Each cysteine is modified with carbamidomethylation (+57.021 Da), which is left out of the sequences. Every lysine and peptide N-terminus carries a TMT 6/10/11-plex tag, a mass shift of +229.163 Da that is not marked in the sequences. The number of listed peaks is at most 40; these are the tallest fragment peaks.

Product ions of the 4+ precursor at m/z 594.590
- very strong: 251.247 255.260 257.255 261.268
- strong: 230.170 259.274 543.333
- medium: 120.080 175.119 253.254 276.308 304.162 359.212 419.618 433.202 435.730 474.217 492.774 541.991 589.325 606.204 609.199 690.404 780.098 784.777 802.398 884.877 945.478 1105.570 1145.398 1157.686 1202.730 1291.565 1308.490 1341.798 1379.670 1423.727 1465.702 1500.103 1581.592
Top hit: KLEAEQIAKEDEER 90%
Mods: only the fixed ones
Chemical formula: C94[13C]12H178N23[15N]3O34
Monoisotopic mass: 2374.3312 Da
Share of listed intensity explained: 15%
Cleavages seen: 6 of 13
Source protein: DPY30 domain-containing protein (MGAL_10B061985, A0A8B6HE47)
Protein positions: 75-88
Organism: Mytilus galloprovincialis
Interpreted peaks: y1 (175.119) | intact tag (230.170) | y2 (304.162) | y3 (433.202) | y7 (1105.570) | b6 (1157.686) | b8 (1341.798)

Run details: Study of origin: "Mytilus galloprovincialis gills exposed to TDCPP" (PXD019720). The biological source of the sample is Mytilus galloprovincialis. Sample conditions: run type: fraction series; material: gills; mixed conditions: control, solvent control (acetone) and TDCPP 10 µg/L at 7 and 28 days; extract: high pH reversed-phase peptide fraction; fraction: fraction 3. The peptides come from proteins digested with trypsin. What were the spectra measured on? LTQ Orbitrap Elite.